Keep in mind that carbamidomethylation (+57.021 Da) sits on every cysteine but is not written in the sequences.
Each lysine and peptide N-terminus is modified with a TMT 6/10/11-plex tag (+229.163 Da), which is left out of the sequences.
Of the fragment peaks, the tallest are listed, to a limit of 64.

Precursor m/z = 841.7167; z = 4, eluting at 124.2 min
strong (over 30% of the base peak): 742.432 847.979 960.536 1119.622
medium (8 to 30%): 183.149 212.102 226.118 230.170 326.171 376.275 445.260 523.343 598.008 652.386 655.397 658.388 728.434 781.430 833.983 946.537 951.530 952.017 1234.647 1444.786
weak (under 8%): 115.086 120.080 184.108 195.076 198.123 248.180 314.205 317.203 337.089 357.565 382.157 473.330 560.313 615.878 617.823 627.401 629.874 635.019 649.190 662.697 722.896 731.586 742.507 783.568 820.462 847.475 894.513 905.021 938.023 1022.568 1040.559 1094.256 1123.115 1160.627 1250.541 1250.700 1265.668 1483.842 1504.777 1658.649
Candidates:
1. SQPIPGPRPVGPAPNPQPIDPAGLEEFK: 0.99
Mods: only the fixed ones
Calculated mass: 3362.8393 Da
Explained intensity: 72%
Cleavages seen: 17 of 27
Protein match: Plasmalemma vesicle associated protein (PLVAP, A0ABI8A7S7)
Residues: 393-420
Precursor neutral mass: 3362.838 Da
Marked peaks:
847.98  b15 2+
742.43  b13 2+
1119.62  y8
960.54  b17 2+
226.12  internal-QP
445.26  b2
1444.79  y11
781.43  y4
655.40  b4
951.53  y6
1234.65  y9
523.34  y2
326.17  internal-PID
376.28  y1
230.17  whole tag
652.39  y3
658.39  b11 2+
212.10  internal-PN
952.02  b17-NH3 2+
560.31  y8 2+
1123.12  b20 2+
317.20  b1
627.40  a4
1022.57  y7
894.51  y5
722.90  y11 2+
198.12  internal-QP-CO
629.87  b10 2+
617.82  y9 2+
120.08  F immonium
184.11  internal-PN-CO

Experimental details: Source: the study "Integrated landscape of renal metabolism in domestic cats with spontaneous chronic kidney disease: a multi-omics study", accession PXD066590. The biological source of the sample is Felis catus. The protease here was trypsin. Measurements were performed with Orbitrap Fusion Lumos as the instrument.